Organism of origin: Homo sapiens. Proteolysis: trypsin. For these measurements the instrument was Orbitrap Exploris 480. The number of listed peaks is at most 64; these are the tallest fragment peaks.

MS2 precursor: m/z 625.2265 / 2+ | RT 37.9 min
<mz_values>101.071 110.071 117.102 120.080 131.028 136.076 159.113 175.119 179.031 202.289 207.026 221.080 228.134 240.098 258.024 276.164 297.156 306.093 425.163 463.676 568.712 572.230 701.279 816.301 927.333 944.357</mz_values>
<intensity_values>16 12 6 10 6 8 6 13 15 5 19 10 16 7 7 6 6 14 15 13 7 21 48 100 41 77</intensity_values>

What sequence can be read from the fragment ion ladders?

The precursor m/z of 625.2265 at charge 2+ translates to a neutral mass of 1248.438 Da.

y ions, from the C-terminus, starting at water plus a proton (19.018):
y1 175.119: +156.101 = R
y2 276.164: +101.045 = T
y3 425.163: +148.999 = C(+45.99)
y4 572.230: +147.067 = F
y5 701.279: +129.049 = E
y6 816.301: +115.022 = D
y7 944.357: +128.056 = Q
From the last y ion up to MH+: 305.09 = a gap that may be C(+45.99) + R (this step gives no order)

b ladder, starting at 1.007 for a proton, read from the N-terminus:
b2 207.026: +206.019 = a gap that may be C(+45.99) + G (this step gives no order)
b3 306.093: +99.067 = V

So far the sequence reads [206.019]VQDEFC(mmts)TR, with masses in place of the unread parts.

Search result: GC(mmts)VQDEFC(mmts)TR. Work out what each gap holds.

Gap 206.019 -> GC(mmts) (206.018)
Peptide mass: 1248.440 Da (calculated).

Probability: 99%
Fragment assignments: Q immonium at 101.07, F immonium at 120.08, y1 at 175.12, a2 at 179.03, b2 at 207.03, internal VQ at 228.13, y2 at 276.16, b3 at 306.09, y3 at 425.16, y7-H2O^2 at 463.68, y4 at 572.23, y5 at 701.28, y6 at 816.30, y7-NH3 at 927.33, y7 at 944.36